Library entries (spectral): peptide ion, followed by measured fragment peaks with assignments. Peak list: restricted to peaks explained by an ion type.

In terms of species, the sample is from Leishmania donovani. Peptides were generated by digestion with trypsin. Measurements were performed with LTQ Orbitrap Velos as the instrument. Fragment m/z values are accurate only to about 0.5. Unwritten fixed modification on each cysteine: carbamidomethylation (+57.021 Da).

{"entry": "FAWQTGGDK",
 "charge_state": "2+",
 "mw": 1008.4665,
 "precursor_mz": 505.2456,
 "ms2": [[158.98, 101, "W immonium"], [191.07, 220, "a2+"], [201.11, 171, "b2-H2O+"], [219.10, 433, "b2+"], [262.14, 106, "y2+"], [376.21, 106, "y4+"], [405.09, 144, "b3+"], [477.27, 406, "y5+"], [533.33, 95, "b4+"], [588.32, 96, "y6-NH3+"], [605.30, 379, "y6+"], [616.29, 107, "b5-H2O+"], [773.35, 63, "y7-H2O+"], [791.38, 1000, "y7+"], [862.46, 124, "y8+"]]}
Probability correct: 99%

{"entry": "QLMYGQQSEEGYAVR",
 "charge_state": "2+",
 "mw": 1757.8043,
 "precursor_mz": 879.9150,
 "ms2": [[345.12, 359, "y3+ or a3+"], [356.12, 258, "b3-NH3+"], [565.31, 909, "y5+"], [593.23, 245, "b5+"], [694.35, 1000, "y6+"], [831.40, 272, "b7-H2O+"], [910.47, 733, "y8+"], [1038.53, 184, "y9+"], [1047.43, 242, "b9-H2O+"], [1166.55, 318, "y10+"], [1176.49, 388, "b10-H2O+"], [1223.42, 909, "y11+"], [1386.72, 733, "y12+"], [1387.69, 122, "y12+ iso1"], [1517.57, 455, "y13+"]]}
Probability correct: 99%